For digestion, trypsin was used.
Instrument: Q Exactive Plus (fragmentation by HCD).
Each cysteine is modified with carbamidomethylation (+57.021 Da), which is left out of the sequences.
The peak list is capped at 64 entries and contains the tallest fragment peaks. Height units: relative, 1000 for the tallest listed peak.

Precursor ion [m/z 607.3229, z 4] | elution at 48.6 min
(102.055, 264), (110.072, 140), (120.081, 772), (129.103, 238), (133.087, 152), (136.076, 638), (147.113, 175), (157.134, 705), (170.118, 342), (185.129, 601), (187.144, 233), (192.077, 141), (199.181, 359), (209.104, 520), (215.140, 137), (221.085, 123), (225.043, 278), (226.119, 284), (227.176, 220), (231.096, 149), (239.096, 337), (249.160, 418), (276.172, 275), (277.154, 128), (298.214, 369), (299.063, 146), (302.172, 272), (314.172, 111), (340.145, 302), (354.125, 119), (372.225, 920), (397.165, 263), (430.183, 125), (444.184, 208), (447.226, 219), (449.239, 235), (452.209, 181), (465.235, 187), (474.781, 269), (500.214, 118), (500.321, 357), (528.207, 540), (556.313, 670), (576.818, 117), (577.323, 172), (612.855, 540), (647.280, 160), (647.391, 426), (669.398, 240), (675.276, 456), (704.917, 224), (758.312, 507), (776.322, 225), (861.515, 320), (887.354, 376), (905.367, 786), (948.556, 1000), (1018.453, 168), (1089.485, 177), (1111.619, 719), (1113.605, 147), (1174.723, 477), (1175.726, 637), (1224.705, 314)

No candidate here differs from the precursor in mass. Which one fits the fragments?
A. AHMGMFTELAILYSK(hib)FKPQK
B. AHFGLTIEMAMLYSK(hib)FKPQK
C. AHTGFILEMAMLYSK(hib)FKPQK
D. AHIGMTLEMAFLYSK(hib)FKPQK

AHMGMFTELAILYSK(hib)FKPQK, option A.

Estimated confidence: 90%
Explained peaks: 948.556 -> y7, 372.225 -> y3, 905.367 -> b8, 120.081 -> immonium F, 1111.619 -> y8, 157.134 -> LA-CO internal, 556.313 -> y8^2+, 136.076 -> immonium Y, 185.129 -> LA internal, 528.207 -> b5, 612.855 -> y9^2+, 209.104 -> b2, 758.312 -> b7-H2O, 675.276 -> b6, 647.391 -> y5, 249.160 -> LY-CO internal, 887.354 -> b8-H2O, 298.214 -> LAI internal, 199.181 -> IL-CO internal, 500.321 -> y4, 861.515 -> y6, 1224.705 -> y9, 340.145 -> b3, 226.119 -> PQ internal, 276.172 -> FK internal, 302.172 -> SK(hib) internal, 474.781 -> y7^2+, 102.055 -> immonium E, 397.165 -> b4, 669.398 -> y10^2+, 129.103 -> y1-H2O, 449.239 -> SK(hib)F internal, 776.322 -> b7, 704.917 -> y11^2+, 227.176 -> IL internal, 447.226 -> YSK(hib)-H2O internal, 444.184 -> b8-H2O^2+, 465.235 -> YSK(hib) internal, 1089.485 -> b10, 147.113 -> y1, 1018.453 -> b9, 647.280 -> a6, 110.072 -> immonium H, 277.154 -> LY internal, 500.214 -> a5, 314.172 -> ELA internal